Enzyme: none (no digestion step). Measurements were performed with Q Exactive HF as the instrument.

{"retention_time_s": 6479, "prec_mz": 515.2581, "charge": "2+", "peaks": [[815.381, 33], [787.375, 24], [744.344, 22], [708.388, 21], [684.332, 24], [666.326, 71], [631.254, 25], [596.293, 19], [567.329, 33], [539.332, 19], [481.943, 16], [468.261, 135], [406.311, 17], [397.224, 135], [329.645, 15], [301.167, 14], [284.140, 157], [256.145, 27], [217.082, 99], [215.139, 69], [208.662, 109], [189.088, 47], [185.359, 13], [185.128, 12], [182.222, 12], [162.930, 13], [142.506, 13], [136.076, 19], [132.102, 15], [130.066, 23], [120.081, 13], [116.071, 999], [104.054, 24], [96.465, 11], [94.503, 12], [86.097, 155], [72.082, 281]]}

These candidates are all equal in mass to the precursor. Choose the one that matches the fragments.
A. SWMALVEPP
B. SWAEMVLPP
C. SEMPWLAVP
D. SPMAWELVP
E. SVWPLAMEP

C, i.e. SEMPWLAVP.

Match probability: 98%
Fragment ions: 72.08: immonium V | 86.10: immonium L/I | 104.05: immonium M | 116.07: y(1) | 185.13: internal LA | 189.09: a(2) | 215.14: y(2) | 217.08: b(2) | 256.15: internal PW-CO | 284.14: internal PW | 397.22: internal PWL | 468.26: internal PWLA | 567.33: internal PWLAV | 631.25: b(5) | 744.34: b(6) | 815.38: b(7)